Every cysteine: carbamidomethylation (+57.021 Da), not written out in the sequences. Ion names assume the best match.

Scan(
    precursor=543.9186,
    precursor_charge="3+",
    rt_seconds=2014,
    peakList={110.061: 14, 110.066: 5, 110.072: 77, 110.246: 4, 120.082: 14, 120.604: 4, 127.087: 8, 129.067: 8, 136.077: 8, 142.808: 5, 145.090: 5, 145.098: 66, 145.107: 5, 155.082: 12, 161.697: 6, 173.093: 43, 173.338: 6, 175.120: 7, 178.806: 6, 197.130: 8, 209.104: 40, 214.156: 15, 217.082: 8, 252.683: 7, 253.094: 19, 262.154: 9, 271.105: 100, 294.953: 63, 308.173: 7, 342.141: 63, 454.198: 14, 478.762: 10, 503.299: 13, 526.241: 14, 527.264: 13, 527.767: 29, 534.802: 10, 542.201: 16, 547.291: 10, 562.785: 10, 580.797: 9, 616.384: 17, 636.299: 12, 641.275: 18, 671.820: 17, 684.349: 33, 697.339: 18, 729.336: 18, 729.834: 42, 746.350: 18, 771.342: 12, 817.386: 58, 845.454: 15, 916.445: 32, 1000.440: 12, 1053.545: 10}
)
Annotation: {"y2 +HD": 271.105, "y3 +A": 342.141, "y7": 746.350, "y8 +A": 817.386, "y9 +V": 916.445, "y10^2 +H": 527.264, "y11^2 +A": 562.785, "y12^2 +M(+15.99)": 636.299, "y13^2 +A": 671.820, "y14^2 +D": 729.336, "b2 +AT": 173.093, "y2-H2O": 253.094, "b2-H2O": 155.082, "a2": 145.098, "internal AG": 129.067, "internal AH": 209.104, "internal TD": 217.082, "internal AHV": 308.173, "immonium H": 110.072, "immonium F": 120.082}
Match: ATDAM(+15.99)AHVAGFTVAHD
Match probability: 99%
Lower-ranked matches: nothing close
Molecular formula: C69H104N20O24S
Mass error: +5.3 ppm
Backbone bonds with an ion: 10 of 15
Observed mass: 1628.734 Da

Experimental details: Organism(s): Homo sapiens. Fragment ions were generated by HCD.